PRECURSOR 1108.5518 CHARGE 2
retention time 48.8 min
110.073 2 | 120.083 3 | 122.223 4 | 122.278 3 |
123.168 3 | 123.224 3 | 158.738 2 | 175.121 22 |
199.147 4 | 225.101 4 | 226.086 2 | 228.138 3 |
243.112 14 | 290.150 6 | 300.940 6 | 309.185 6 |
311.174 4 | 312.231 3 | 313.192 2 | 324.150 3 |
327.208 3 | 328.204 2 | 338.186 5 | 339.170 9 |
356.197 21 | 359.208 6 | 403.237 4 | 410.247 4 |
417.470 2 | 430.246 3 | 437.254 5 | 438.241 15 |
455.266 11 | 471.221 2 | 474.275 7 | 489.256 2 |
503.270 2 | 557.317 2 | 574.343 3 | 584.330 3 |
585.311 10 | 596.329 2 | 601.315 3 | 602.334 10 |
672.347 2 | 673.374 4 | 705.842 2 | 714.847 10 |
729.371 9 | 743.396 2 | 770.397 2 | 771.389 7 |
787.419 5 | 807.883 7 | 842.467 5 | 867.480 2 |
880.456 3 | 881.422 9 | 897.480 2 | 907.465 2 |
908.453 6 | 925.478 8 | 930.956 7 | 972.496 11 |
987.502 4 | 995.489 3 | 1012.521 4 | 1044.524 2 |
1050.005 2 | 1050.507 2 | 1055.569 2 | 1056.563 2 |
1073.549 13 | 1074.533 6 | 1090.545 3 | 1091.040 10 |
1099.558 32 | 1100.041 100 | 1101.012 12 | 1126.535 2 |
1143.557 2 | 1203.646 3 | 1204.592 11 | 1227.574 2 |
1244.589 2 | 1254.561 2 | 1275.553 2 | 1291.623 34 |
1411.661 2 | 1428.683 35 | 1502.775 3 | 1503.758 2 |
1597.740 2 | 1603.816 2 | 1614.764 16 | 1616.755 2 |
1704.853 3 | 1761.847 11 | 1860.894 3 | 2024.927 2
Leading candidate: QNIVFWHSMTGQNAQAIDR
Match confidence: 0.99
Modifications: none
Elemental formula: C96H146N30O29S
Monoisotopic mass: 2215.0593 Da
Share of listed intensity explained: 79%
Cleavages seen: 17 of 18
Peak annotations: 175.121 = y1 +R, 290.150 = y2 +D, 403.237 = y3 +I, 474.275 = y4 +A, 673.374 = y6 +AQ, 787.419 = y7 +N, 972.496 = y9 +GQ, 1073.549 = y10 +T, 1204.592 = y11 +M, 1291.623 = y12 +S, 1428.683 = y13 +H, 714.847 = y13^2, 1761.847 = y15 +FW, 881.422 = y15^2, 1860.894 = y16 +V, 930.956 = y16^2, 987.502 = y17^2 +I, 1044.524 = y18^2 +N, 243.112 = b2 +QN, 356.197 = b3 +I, 455.266 = b4 +V, 602.334 = b5 +F, 925.478 = b7 +WH, 1012.521 = b8 +S, 1143.557 = b9 +M, 1244.589 = b10 +T, 1614.764 = b14, 807.883 = b14^2, 705.842 = y13-H2O^2, 225.101 = b2-H2O, 226.086 = b2-NH3, 338.186 = b3-H2O, 339.170 = b3-NH3, 437.254 = b4-H2O, 438.241 = b4-NH3, 584.330 = b5-H2O, 585.311 = b5-NH3, 770.397 = b6-H2O, 771.389 = b6-NH3, 907.465 = b7-H2O, 908.453 = b7-NH3, 995.489 = b8-NH3, 1126.535 = b9-NH3, 1227.574 = b10-NH3, 1411.661 = b12-H2O, 1597.740 = b14-NH3, 2024.927 = b18-NH3, 328.204 = a3, 574.343 = a5, 897.480 = a7, 1099.558 = p-H2O^2, 1100.041 = p-NH3^2, 228.138 = internal NI, 313.192 = internal QAI, 324.150 = internal WH, 327.208 = internal NIV, 471.221 = internal FWH, 110.073 = imm H, 120.083 = imm F

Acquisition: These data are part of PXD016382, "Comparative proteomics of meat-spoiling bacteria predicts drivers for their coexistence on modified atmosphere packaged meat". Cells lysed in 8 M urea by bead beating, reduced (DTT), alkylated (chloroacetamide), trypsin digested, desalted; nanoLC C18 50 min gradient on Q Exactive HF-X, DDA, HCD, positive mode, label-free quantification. Conditions of this sample: material: bacterial cells; medium: meat simulation medium; time: exponential growth phase. The digesting enzyme was trypsin. Acquisition: HCD on Q Exactive HF-X.